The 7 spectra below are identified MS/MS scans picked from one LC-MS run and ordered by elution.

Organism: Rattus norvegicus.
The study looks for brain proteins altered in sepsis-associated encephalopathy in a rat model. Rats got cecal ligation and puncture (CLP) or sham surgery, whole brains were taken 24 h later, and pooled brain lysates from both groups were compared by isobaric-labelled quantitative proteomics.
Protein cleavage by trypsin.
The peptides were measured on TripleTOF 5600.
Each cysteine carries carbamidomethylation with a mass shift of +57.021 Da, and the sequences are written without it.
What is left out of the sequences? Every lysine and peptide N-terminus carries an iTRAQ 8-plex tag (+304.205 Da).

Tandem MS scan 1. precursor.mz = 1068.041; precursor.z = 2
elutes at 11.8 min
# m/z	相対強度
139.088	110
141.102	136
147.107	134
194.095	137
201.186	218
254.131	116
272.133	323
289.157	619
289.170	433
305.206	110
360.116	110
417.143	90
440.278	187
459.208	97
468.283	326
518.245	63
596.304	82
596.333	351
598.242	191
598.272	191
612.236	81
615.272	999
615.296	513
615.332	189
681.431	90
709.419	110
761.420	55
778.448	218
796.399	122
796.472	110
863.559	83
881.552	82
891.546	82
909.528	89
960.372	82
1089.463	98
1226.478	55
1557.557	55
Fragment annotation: 289.157 (y2), 615.296 (y5), 1089.463 (y9), 468.283 (b1), 596.333 (b2), 709.419 (b3), 909.528 (b5), 272.133 (y2-NH3), 778.448 (b4-H2O), 440.278 (a1), 681.431 (a3)
Proposed peptide: YQLSIHETEDPNDNR
ID confidence: 99%
Other possibilities: n/a

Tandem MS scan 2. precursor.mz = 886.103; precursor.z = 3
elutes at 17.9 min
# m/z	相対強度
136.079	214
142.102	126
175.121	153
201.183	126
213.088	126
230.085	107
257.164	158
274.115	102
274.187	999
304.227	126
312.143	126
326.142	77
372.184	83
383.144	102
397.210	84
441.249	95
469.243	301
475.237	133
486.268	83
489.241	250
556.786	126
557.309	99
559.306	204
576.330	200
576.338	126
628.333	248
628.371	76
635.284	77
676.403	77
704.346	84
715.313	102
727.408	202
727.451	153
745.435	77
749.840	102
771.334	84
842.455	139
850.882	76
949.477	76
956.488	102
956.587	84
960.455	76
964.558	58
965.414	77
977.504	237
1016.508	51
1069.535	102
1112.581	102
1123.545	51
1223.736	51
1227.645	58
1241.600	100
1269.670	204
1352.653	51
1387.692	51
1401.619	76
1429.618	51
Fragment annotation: 175.121 (y1), 274.187 (y2), 486.268 (y4), 557.309 (y5), 628.333 (y6), 727.408 (y7), 956.488 (y9), 1227.645 (y12), 576.338 (b2), 977.504 (b6), 1429.618 (b9), 715.313 (b9^2), 850.882 (b12^2), 965.414 (b14^2), 1241.600 (b20^2), 257.164 (y2-NH3), 372.184 (y3-NH3), 469.243 (y4-NH3), 559.306 (b2-NH3), 960.455 (b6-NH3), 1123.545 (b7-NH3), 749.840 (b10-H2O^2), 676.403 (a3), 213.088 (internal-PD)
Proposed peptide: RDQSGEYECSALNDVAAPDVR
ID confidence: 99%
Other possibilities: n/a

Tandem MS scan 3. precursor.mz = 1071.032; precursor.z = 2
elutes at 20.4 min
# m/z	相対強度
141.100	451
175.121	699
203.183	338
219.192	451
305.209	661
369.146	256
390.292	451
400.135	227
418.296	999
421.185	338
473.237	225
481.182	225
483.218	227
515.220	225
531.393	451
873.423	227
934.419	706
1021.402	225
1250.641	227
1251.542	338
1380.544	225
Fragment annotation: 175.121 (y1), 421.185 (y3), 1021.402 (y8), 1380.544 (y11), 418.296 (b1)
Proposed peptide: ILTEEETSPQCQMDR
ID confidence: 90%
Other possibilities: n/a

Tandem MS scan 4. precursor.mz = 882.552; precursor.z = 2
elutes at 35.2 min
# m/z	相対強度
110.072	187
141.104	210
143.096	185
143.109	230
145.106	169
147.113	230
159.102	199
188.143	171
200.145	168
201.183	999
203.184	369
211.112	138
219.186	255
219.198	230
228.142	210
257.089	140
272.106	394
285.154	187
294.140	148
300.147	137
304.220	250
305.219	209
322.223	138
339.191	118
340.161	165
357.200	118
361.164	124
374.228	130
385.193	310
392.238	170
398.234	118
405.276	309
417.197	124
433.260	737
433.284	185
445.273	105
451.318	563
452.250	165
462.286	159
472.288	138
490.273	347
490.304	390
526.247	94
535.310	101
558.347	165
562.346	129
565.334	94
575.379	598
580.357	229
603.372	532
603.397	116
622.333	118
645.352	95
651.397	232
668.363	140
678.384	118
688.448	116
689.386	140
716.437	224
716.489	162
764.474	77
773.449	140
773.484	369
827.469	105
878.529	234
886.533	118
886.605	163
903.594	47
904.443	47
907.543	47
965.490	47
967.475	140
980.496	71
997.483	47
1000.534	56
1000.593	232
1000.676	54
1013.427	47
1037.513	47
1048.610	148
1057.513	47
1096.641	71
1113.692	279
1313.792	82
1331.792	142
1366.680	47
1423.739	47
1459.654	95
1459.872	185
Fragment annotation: 451.318 (y1), 580.357 (y2), 651.397 (y3), 764.474 (y4), 878.529 (y5), 1048.610 (y7), 603.372 (b3), 773.484 (b5), 1000.593 (b7), 1113.692 (b8), 1313.792 (b10), 562.346 (y2-H2O), 472.288 (b2-H2O), 405.276 (a1), 575.379 (a3), 285.154 (internal-GIN)
Proposed peptide: QGLLGINIAEK
ID confidence: 99%
Other possibilities: n/a

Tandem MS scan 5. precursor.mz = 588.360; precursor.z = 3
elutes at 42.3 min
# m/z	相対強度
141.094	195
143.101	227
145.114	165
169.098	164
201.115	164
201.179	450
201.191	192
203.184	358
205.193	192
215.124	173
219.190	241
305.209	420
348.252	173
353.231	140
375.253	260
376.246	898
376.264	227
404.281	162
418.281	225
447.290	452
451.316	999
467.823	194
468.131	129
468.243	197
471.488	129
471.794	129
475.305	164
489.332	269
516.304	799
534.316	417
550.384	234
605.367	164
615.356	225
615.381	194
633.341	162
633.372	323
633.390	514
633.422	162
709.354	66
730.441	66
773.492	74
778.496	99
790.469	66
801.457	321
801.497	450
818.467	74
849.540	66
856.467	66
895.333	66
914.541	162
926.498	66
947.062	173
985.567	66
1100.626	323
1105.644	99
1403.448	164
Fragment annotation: 451.316 (y1), 550.384 (y2), 778.496 (y4), 849.540 (y5), 615.381 (y9^2), 376.246 (b1), 447.290 (b2), 534.316 (b3), 633.390 (b4), 730.441 (b5), 1100.626 (b9), 516.304 (b3-H2O), 348.252 (a1), 468.243 (internal-PALAD)
Proposed peptide: AASVPALADLVK
ID confidence: 99%
Other possibilities: n/a

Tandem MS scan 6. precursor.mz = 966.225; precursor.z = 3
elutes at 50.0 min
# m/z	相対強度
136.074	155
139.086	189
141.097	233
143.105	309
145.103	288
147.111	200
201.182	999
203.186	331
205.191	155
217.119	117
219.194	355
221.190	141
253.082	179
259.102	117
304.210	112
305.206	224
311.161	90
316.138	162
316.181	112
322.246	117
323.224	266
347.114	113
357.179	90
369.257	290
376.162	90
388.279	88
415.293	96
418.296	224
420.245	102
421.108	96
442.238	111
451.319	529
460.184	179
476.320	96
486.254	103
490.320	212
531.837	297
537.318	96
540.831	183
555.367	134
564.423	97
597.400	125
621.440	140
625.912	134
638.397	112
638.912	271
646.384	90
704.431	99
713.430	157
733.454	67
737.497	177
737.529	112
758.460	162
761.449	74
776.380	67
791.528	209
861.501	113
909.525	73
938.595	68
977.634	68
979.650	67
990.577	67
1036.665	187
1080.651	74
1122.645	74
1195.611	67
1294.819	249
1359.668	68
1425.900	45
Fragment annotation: 451.319 (y1), 791.528 (y5), 1195.611 (y8), 369.257 (b1^2), 979.650 (b3), 490.320 (b3^2), 597.400 (b5^2), 1294.819 (b6), 713.430 (b7^2), 531.837 (b4-H2O^2), 638.912 (b6-H2O^2), 704.431 (b7-H2O^2), 761.449 (b8-NH3^2), 357.179 (internal-EGLG), 460.184 (internal-CEGL), 136.074 (Imm-Y)
Proposed peptide: KIETITMIYDCEGLGLK
ID confidence: 99%
Other possibilities: n/a

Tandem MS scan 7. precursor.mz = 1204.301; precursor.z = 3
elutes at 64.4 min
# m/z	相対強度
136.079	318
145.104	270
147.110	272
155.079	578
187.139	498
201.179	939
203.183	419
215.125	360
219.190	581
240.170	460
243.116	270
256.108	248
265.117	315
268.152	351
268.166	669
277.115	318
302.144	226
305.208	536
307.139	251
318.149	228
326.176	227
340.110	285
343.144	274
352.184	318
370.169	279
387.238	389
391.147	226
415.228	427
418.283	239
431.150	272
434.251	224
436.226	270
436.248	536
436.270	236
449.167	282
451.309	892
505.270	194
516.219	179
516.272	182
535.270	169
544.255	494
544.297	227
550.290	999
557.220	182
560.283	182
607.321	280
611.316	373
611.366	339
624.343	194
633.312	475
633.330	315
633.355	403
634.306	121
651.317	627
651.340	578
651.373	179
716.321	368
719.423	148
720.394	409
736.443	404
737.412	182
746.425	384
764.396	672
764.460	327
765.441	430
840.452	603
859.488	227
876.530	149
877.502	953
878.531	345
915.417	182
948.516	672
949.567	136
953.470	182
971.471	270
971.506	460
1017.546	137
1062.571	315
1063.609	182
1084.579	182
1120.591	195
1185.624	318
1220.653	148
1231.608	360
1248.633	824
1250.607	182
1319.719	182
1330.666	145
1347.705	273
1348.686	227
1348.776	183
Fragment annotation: 451.309 (y1), 840.452 (y4), 971.506 (y5), 1084.579 (y6), 1185.624 (y7), 436.248 (b1), 550.290 (b2), 651.340 (b3), 877.502 (b5), 1062.571 (b7), 1248.633 (b9), 1347.705 (b10), 953.470 (y5-H2O), 633.330 (b3-H2O), 634.306 (b3-NH3), 746.425 (b4-H2O), 859.488 (b5-H2O), 1231.608 (b9-NH3), 1330.666 (b10-NH3), 1220.653 (a9), 1319.719 (a10), 415.228 (internal-PGLF), 305.208 (intact tag)
Proposed peptide: MNTLLANGEVPGLFEGDEYATLMTQCK
ID confidence: 90%
Other possibilities: n/a